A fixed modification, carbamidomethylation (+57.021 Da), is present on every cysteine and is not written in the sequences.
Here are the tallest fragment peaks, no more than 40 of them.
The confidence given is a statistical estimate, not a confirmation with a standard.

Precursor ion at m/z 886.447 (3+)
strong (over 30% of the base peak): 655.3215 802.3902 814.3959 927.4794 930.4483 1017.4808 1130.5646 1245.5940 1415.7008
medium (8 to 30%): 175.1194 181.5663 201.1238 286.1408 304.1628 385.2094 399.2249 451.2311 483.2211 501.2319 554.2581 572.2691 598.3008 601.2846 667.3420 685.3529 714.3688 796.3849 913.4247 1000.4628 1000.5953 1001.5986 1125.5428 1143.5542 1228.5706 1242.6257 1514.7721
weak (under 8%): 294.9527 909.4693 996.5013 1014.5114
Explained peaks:
175.1194 → y1
304.1628 → y2
451.2311 → y3
598.3008 → y4
655.3215 → y5
802.3902 → y6
930.4483 → y7
1017.4808 → y8
1130.5646 → y9
1245.5940 → y10
1415.7008 → y11
1514.7721 → y12
501.2319 → b5
572.2691 → b6
685.3529 → b7
814.3959 → b8
927.4794 → b9
1014.5114 → b10
1143.5542 → b11
1242.6257 → b12
913.4247 → y7-NH3
1000.4628 → y8-NH3
1228.5706 → y10-NH3
483.2211 → b5-H2O
554.2581 → b6-H2O
667.3420 → b7-H2O
796.3849 → b8-H2O
909.4693 → b9-H2O
996.5013 → b10-H2O
1125.5428 → b11-H2O
201.1238 → internal LS
286.1408 → internal K(ac)D
385.2094 → internal VK(ac)D
399.2249 → internal EVK(ac)
Plausible peptides:
* SGGEK(ac)ALELSEVK(ac)DLSQFGFFER, 0.85
* something else, 0.15
Formula: C119H181N29O40 | Intensity explained: 92% | Order taken from the database: S1-K5

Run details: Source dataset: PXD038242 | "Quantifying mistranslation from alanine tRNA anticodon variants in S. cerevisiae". The sample was prepared from Saccharomyces cerevisiae. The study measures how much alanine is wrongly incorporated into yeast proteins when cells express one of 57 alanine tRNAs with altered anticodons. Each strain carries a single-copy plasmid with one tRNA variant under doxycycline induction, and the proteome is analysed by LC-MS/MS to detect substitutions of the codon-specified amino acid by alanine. The sample: material: cells; medium: medium lacking leucine and uracil. Protease used: trypsin. Instrument: Orbitrap Eclipse (fragmentation by HCD).